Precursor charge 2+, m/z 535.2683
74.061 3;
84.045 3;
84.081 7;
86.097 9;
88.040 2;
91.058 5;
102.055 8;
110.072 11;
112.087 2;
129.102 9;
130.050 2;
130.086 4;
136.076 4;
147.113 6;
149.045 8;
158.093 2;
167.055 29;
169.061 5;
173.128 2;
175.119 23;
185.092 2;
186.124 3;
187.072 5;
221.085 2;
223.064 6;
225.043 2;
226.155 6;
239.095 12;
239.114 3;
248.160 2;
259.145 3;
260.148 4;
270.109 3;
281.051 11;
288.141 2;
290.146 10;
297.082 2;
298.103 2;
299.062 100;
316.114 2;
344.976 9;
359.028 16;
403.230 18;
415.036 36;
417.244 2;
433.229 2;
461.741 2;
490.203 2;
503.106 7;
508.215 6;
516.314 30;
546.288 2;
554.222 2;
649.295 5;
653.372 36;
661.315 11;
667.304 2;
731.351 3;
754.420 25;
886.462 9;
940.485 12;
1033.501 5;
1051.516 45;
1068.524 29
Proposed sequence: EGETHLIDR
Chance of being right: 99%
Lower-ranked matches: nothing close
Molecular formula: C44H72N14O17 | Calculated mass: 1068.5200 Da | Mass error: +1.9 ppm | Intensity explained: 34% | Protein: Uncharacterized protein (NCAV_1181, A0A2K5ARR9) | Observed mass: 1068.522 Da | Peptide ends: one end was not made by the enzyme
Peak assignments:
| m/z | ion |
|---|---|
| 74.061 | immonium T |
| 84.045 | immonium E-H2O |
| 86.097 | immonium L/I |
| 88.040 | immonium D |
| 102.055 | a1 |
| 110.072 | immonium H |
| 112.087 | immonium R-NH3 |
| 158.093 | y1-NH3 |
| 169.061 | b2-H2O |
| 175.119 | y1 |
| 187.072 | b2 |
| 290.146 | y2 |
| 298.103 | b3-H2O |
| 316.114 | b3 |
| 403.230 | y3 |
| 433.229 | y7-H2O^2 |
| 461.741 | y8-H2O^2 |
| 516.314 | y4 |
| 554.222 | b5 |
| 649.295 | b6-H2O |
| 653.372 | y5 |
| 667.304 | b6 |
| 754.420 | y6 |
| 940.485 | y8 |

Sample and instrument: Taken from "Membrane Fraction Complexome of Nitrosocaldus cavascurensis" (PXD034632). Derived from Candidatus Nitrosocaldus cavascurensis. The study investigates the subunit composition of the archaeal ammonia monooxygenase (AMO) complex using blue-native PAGE complexome profiling of membrane protein complexes. This dataset covers the thermophilic ammonia-oxidizing archaeon Nitrosocaldus cavascurensis, grown as a bioreactor batch culture; selected gel bands from one membrane preparation were analysed by mass spectrometry. Sample details: material: cell membrane fraction; medium: freshwater medium with 1 mM ammonium chloride and 1 mM pyruvate; setting: bioreactor batch culture at 68 °C, pH 7.0; extract: n-dodecyl-beta-D-maltoside solubilized membrane proteins, blue-native PAGE gel bands. The digesting enzyme was trypsin. The instrument used was Q Exactive HF. The peak lists were processed by MaxQuant, which moves fragments of known charge to their 1+ m/z.